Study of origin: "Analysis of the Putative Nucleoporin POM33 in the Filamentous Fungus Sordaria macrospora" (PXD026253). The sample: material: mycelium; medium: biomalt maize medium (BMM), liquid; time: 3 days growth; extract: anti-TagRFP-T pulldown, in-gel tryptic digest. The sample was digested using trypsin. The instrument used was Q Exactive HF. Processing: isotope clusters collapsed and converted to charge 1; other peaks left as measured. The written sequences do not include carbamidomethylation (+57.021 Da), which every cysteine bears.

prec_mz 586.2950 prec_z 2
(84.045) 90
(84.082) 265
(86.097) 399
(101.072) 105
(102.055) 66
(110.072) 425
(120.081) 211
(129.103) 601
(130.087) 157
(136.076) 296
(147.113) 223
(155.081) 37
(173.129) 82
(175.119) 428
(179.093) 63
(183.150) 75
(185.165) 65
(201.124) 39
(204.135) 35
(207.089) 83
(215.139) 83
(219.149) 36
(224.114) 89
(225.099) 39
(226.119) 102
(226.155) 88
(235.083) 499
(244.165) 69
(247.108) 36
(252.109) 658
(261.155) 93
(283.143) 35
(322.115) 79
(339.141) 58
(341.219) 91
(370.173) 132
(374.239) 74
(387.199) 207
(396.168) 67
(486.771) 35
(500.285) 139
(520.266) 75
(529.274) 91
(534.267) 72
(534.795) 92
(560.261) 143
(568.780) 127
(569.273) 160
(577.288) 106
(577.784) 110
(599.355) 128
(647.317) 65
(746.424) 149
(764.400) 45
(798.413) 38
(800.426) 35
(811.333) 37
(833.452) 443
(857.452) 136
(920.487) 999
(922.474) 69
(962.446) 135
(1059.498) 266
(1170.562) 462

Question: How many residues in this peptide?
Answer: Length: 10 residues.

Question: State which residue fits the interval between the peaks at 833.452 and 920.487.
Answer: That is a gap of 87.035, so it matches serine (S) (residue mass 87.032).

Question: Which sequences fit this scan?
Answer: NHSSFVLPDR
Probability: 0.99
Alternative assignments: n/a

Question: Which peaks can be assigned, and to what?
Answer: imm(L/I) 86.097; imm(H) 110.072; imm(F) 120.081; y1 175.119; internal HS-H2O 207.089; a2 224.114; internal HS 225.099; b2-NH3 235.083; b2 252.109; b3-NH3 322.115; b3 339.141; y3-NH3 370.173; y3 387.199; y4 500.285; y9-H2O 2+ 520.266; y9 2+ 529.274; precursor-H2O 2+ 577.288; precursor-NH3 2+ 577.784; y5 599.355; y6 746.424; y7 833.452; y8 920.487

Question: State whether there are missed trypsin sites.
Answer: No.

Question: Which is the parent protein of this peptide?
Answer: Malate synthase (SMACR_05223, A0A8S8ZTF3), residues 291 to 300.

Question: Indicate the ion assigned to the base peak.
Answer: The peak at m/z 920.487 is assigned to y8, which represents the last 8 residues (SSFVLPDR), charge 1+.